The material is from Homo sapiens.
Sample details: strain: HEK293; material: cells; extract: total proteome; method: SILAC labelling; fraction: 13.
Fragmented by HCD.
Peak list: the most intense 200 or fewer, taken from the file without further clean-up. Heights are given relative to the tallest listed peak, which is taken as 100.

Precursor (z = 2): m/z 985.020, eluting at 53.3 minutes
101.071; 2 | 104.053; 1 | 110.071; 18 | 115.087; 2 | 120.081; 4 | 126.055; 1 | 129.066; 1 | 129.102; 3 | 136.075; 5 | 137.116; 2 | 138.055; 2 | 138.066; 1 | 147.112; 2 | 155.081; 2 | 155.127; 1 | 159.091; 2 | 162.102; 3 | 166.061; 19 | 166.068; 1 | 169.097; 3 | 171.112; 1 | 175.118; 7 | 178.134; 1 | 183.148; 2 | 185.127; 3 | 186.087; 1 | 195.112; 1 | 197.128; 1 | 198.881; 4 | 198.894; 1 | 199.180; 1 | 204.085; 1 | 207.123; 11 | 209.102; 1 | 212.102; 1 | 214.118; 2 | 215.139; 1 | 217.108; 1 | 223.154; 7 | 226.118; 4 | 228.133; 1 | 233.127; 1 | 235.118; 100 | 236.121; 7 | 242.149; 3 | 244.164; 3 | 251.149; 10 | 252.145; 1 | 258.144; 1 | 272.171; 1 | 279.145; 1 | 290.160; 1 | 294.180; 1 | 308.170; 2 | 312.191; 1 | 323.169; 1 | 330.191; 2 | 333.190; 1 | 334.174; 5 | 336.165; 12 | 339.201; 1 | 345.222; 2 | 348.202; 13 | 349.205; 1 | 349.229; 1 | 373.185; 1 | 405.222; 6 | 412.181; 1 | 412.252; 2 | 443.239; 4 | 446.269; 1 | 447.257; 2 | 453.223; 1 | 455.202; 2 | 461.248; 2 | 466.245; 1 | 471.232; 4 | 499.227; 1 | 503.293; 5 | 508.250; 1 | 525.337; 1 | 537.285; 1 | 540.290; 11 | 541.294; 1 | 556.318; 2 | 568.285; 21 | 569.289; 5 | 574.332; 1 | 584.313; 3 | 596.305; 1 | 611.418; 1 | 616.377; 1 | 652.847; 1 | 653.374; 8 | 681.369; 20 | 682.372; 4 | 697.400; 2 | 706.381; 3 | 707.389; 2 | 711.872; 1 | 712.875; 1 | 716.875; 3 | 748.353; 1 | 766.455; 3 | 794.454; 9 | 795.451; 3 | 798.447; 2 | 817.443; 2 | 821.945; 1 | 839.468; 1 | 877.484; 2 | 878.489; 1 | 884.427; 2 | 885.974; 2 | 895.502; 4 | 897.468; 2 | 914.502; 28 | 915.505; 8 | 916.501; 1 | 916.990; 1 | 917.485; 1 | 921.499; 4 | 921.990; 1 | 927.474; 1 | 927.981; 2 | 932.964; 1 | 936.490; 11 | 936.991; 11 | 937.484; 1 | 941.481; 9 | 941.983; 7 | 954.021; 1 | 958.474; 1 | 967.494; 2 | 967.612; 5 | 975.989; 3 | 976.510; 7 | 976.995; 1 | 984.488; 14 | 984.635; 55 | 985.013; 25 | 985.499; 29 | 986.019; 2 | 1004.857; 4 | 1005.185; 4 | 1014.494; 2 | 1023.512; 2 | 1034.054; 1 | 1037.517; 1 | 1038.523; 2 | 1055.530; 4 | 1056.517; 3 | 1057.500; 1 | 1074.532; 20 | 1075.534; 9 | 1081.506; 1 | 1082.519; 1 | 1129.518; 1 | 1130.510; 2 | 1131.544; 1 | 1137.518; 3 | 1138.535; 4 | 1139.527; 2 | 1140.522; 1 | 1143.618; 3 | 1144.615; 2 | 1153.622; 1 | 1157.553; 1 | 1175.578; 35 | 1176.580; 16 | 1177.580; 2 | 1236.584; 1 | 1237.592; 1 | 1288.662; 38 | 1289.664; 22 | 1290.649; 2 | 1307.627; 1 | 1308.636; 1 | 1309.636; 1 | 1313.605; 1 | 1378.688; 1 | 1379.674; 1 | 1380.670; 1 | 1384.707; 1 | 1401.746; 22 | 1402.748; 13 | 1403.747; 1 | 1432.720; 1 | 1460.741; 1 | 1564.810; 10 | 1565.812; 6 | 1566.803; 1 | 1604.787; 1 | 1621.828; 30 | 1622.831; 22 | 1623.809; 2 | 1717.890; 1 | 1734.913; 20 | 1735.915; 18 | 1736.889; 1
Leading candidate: PHLGYILTC[Carbamidomethyl]PSNLGTGLR [99%]
Explained intensity: 67%
Source protein: Creatine kinase B-type (CKB, P12277)
Location: 275-292
Protein's organism: Homo sapiens
Precursor neutral mass: 1968.025 Da
Annotated peaks:
175.118: y1
345.222: y3
446.269: y4
503.293: y5
616.377: y6
817.443: y8
914.502: y9
1074.532: y10
1175.578: y11
1288.662: y12
1401.746: y13
1564.810: y14
1621.828: y15
1734.913: y16
936.490: y17²⁺
235.118: b2
348.202: b3
405.222: b4
568.285: b5
681.369: b6
794.454: b7
895.502: b8
1055.530: b9
897.468: y9-NH3
1056.517: y10-H2O
1057.500: y10-NH3
1717.890: y16-NH3
927.981: y17-NH3²⁺
217.108: b2-H2O
330.191: b3-H2O
877.484: b8-H2O
1037.517: b9-H2O
207.123: a2
540.290: a5
653.374: a6
766.455: a7
976.510: prec-NH3²⁺
985.013: prec²⁺
171.112: internal LG
197.128: internal LT-H2O
215.139: internal LT
223.154: internal HL-CO
228.133: internal NL
251.149: internal HL
308.170: internal HLG
334.174: internal LGY
447.257: internal LGYI
471.232: internal HLGY
110.071: H immonium
136.075: Y immonium
236.121: b2 isotope
349.205: b3 isotope
541.294: a5 isotope
569.289: b5 isotope
682.372: b6 isotope
795.451: b7 isotope
878.489: b8-H2O isotope
915.505: y9 isotope
916.501: y9 2nd isotope
936.991: y17²⁺ isotope
937.484: y17²⁺ 2nd isotope
1075.534: y10 isotope
1176.580: y11 isotope
1177.580: y11 2nd isotope
1289.664: y12 isotope
1402.748: y13 isotope
1403.747: y13 2nd isotope
1565.812: y14 isotope
1566.803: y14 2nd isotope
1622.831: y15 isotope
1735.915: y16 isotope